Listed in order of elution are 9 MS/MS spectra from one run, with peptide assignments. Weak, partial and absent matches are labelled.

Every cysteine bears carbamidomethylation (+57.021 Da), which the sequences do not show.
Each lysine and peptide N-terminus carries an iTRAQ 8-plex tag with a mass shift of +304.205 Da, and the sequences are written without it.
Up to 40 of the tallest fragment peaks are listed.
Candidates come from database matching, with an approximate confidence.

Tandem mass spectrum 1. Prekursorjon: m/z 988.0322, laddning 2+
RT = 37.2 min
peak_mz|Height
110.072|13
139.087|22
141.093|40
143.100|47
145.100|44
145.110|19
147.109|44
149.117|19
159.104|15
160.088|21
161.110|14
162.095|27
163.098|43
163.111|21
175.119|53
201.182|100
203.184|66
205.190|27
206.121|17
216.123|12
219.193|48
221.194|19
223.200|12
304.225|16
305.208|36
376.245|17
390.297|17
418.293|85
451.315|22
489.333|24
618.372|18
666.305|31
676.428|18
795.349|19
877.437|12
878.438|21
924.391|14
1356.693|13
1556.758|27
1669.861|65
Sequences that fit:
1. LAEKEETGMAMR with an M+1 precursor, very strong, 99%
Mods: only the fixed ones
Matched intensity: 25%
Observed mass: 1974.050 Da (M+1 peak)
Interpreted peaks:
  175.119 y1+
  390.297 a1+
  418.293 b1+
  489.333 b2+
  618.372 b3+
  666.305 y6+
  795.349 y7+
  924.391 y8+
  1356.693 y9+
  1556.758 y11+

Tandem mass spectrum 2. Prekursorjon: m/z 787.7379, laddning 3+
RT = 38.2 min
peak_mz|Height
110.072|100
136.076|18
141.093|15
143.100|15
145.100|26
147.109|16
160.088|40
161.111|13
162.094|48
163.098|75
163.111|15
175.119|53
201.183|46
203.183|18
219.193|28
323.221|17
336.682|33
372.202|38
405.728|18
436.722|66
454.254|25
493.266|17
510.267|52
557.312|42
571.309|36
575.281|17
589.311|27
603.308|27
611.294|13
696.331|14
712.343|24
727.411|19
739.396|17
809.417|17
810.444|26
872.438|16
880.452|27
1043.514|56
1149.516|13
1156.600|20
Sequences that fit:
1. RHEM(ox)PPHIYAIADTAYR, weak, 60%
2. RHEMP(ox)PHIYAIADTAYR, very weak, 5%
3. RHEMPP(ox)HIYAIADTAYR, very weak, 5%
Observed mass: 2360.192 Da
Interpreted peaks, taking the likeliest candidate:
  110.072 Imm-H
  136.076 Imm-Y
  175.119 y1+
  510.267 y4+
  603.308 b7++
  696.331 y6+
  727.411 b3+
  809.417 y7+
  880.452 y8+
  1043.514 y9+
  1156.600 y10+

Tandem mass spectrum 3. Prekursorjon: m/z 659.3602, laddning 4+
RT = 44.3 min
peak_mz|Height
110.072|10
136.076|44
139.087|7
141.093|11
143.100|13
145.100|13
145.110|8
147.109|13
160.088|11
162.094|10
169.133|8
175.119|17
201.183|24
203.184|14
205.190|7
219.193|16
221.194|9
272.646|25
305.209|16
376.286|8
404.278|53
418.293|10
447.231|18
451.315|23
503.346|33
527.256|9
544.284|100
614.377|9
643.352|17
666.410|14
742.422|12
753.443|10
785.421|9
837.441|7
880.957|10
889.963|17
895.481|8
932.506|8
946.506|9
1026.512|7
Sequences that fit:
1. VVYSPVDGTRPSESIVVPGNTR with an M+1 precursor, very strong, 99%
Mods: only the fixed ones
Matched intensity: 62%
Observed mass: 2633.412 Da (M+1 peak)
Interpreted peaks:
  136.076 Imm-Y
  175.119 y1+
  272.646 y5++
  376.286 a1+
  404.278 b1+
  447.231 y4+
  503.346 b2+
  527.256 y5-NH3+
  544.284 y5+
  643.352 y6+
  666.410 b3+
  742.422 y7+
  753.443 b4+
  785.421 y15++
  837.441 b13-H2O++
  880.957 b14-H2O++
  889.963 b14++
  946.506 b15++

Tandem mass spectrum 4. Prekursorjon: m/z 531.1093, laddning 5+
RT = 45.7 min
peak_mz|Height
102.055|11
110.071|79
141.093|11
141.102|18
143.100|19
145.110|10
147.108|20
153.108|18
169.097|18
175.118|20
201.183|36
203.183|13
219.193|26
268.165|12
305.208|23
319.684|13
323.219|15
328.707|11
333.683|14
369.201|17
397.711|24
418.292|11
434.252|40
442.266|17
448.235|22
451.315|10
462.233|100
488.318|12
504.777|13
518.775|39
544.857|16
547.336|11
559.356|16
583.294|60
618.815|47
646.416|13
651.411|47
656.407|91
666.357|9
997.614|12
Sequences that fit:
1. HSHAGELEALGGVKPAVLTR with an M+1 precursor, very strong, 99%
Mods: only the fixed ones
Matched intensity: 68%
Observed mass: 2650.510 Da (M+1 peak)
Interpreted peaks:
  102.055 Imm-E
  110.071 Imm-H
  141.102 internal PA-CO
  169.097 internal PA
  175.118 y1+
  268.165 internal PAV
  328.707 y6++
  333.683 b3++
  369.201 b4++
  397.711 b5++
  442.266 b1+
  462.233 b6++
  488.318 y4+
  518.775 b7++
  544.857 y7++
  559.356 y5+
  583.294 b8++
  618.815 b9++
  646.416 internal GGVK
  651.411 y10++
  656.407 y6+
  666.357 b3+

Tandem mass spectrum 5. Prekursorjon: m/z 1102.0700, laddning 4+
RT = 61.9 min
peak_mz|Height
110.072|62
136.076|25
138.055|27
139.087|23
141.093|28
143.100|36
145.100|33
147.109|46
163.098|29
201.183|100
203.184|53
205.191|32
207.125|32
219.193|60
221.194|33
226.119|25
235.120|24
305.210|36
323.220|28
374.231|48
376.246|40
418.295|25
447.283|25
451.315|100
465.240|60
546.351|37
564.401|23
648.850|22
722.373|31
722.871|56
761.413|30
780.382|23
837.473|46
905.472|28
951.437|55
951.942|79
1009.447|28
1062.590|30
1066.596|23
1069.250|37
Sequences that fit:
1. AAVYQPQPHPQPPPYGHCVTDSGVVYSVGMQWLK with an M+3 precursor, strong, 90%
Mods: only the fixed ones
Matched intensity: 32%
Observed mass: 4404.251 Da (M+3 peak)
Interpreted peaks:
  110.072 Imm-H
  136.076 Imm-Y
  305.210 cleaved tag
  376.246 b1+
  447.283 b2+
  451.315 y1+
  546.351 b3+
  564.401 y2+
  648.850 b9++
  761.413 b11++
  837.473 b5+
  1062.590 b7+
  1066.596 y6+

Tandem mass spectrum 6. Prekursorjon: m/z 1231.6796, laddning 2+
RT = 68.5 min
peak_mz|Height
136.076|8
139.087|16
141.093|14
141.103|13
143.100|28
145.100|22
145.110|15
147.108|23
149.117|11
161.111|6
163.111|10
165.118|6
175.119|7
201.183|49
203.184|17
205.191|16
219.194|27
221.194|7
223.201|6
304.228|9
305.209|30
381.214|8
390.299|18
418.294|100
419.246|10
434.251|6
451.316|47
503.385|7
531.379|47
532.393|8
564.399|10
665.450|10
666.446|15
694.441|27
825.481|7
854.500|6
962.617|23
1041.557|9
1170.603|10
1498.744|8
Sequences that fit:
1. ILYMTDEVNDPSLTIK with an M+2 precursor, very strong, 99%
Mods: only the fixed ones
Matched intensity: 53%
Observed mass: 2461.345 Da (M+2 peak)
Interpreted peaks:
  136.076 Imm-Y
  305.209 cleaved tag
  390.299 a1+
  418.294 b1+
  451.316 y1+
  503.385 a2+
  531.379 b2+
  564.399 y2+
  665.450 y3+
  666.446 a3+
  694.441 b3+
  825.481 b4+
  962.617 y6+
  1041.557 b6+
  1170.603 b7+
  1498.744 b10+

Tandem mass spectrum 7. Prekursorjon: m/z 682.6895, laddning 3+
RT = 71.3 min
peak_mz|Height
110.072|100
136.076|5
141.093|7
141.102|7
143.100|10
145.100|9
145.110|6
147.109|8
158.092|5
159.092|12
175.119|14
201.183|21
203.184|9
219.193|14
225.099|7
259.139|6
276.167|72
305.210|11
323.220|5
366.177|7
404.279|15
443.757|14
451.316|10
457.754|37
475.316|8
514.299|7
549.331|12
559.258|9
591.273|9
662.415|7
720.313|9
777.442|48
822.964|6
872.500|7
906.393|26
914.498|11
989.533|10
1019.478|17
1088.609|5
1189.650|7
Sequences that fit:
1. PFLDHLIWEAEDTR, very strong, 99%
Mods: only the fixed ones
Matched intensity: 67%
Observed mass: 2045.047 Da
Interpreted peaks:
  110.072 Imm-H
  158.092 y1-NH3+
  159.092 Imm-W
  175.119 y1+
  259.139 y2-NH3+
  276.167 y2+
  305.210 cleaved tag
  366.177 internal LDH
  457.754 b5++
  514.299 b6++
  549.331 b2+
  591.273 y5+
  662.415 b3+
  720.313 y6+
  777.442 b4+
  906.393 y7+
  914.498 b5+
  1019.478 y8+

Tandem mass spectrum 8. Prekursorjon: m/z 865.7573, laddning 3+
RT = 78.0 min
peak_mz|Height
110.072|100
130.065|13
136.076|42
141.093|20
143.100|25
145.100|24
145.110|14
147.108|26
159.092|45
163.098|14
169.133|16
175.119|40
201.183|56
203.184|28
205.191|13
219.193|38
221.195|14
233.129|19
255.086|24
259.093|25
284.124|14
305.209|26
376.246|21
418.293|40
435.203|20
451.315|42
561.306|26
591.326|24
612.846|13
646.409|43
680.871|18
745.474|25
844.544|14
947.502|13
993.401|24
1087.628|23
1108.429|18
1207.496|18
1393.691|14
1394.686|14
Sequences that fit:
1. IIDVVQDHYVDWEQDMER with an M+1 precursor, very strong, 99%
Mods: only the fixed ones
Matched intensity: 44%
Observed mass: 2594.250 Da (M+1 peak)
Interpreted peaks:
  110.072 Imm-H
  136.076 Imm-Y
  159.092 Imm-W
  175.119 y1+
  418.293 b1+
  435.203 y3+
  612.846 b8++
  646.409 b3+
  745.474 b4+
  844.544 b5+
  993.401 y7+
  1087.628 b7+
  1108.429 y8+
  1207.496 y9+

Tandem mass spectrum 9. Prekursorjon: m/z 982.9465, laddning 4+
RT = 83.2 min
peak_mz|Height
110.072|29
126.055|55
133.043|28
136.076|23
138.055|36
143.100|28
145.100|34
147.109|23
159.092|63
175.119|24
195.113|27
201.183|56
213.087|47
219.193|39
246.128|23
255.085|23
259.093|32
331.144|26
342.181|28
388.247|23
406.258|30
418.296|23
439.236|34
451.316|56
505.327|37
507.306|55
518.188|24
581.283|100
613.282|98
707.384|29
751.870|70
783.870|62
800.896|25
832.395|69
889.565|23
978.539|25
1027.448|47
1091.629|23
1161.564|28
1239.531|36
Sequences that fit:
1. TVSDCCPDFWDFCLGVPPPFPPIQGCM(ox)HGGR with an M+2 precursor, weak, 60%
2. TVSDCCPDFWDFCLGVPPPFP(ox)PIQGCMHGGR with an M+2 precursor, very weak, 15%
3. TVSDCCPDFWDFCLGVPPPFPP(ox)IQGCMHGGR with an M+2 precursor, very weak, 15%
Observed mass: 3927.757 Da (M+2 peak)
Interpreted peaks, taking the likeliest candidate:
  110.072 Imm-H
  133.043 Imm-C(cam)
  159.092 Imm-W
  175.119 y1+
  331.144 internal CLG
  342.181 internal PPF
  406.258 b1+
  439.236 internal PPPF
  505.327 b2+
  581.283 y11-CH4SO++
  613.282 y11++
  707.384 b4+
  751.870 y14-CH4SO++
  783.870 y14++
  832.395 y15++
  1027.448 b6+
  1161.564 y11-CH4SO+
  1239.531 b8+

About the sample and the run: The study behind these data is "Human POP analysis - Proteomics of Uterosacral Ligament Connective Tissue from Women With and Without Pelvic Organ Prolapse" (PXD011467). The sample is from Homo sapiens. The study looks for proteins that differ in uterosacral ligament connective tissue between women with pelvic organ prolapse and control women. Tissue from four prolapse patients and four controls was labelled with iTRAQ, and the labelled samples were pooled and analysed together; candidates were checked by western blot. Sample conditions: material: uterosacral ligament connective tissue. The digesting enzyme was trypsin. For these measurements the instrument was Q Exactive.